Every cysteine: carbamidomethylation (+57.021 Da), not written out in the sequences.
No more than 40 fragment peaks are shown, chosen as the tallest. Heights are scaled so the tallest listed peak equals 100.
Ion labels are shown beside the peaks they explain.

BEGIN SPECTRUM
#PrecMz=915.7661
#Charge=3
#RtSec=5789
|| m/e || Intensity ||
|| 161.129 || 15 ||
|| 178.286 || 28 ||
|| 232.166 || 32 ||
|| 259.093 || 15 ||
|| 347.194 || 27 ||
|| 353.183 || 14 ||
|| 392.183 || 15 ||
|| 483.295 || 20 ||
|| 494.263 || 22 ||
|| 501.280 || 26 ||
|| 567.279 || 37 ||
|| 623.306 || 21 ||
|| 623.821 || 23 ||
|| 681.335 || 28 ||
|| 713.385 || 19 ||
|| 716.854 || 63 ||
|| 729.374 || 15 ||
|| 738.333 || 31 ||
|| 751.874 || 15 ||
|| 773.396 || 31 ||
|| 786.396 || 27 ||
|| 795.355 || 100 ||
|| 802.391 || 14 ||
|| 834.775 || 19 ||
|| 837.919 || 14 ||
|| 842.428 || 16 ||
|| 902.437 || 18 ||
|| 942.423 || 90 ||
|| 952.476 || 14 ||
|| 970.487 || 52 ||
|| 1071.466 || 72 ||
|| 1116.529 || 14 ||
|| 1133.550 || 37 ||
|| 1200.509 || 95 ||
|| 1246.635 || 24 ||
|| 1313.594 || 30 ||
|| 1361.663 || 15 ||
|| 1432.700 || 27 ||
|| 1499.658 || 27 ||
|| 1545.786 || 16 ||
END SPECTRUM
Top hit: none found

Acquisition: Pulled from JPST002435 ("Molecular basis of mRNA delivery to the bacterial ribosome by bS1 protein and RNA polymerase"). Species: Escherichia coli. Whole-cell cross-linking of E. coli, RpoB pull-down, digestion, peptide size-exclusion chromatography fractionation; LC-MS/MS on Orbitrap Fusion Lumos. Experimental condition: fraction: peptide SEC fraction 7. For digestion, trypsin was used. Instrument = Orbitrap Fusion Lumos; fragmentation = HCD.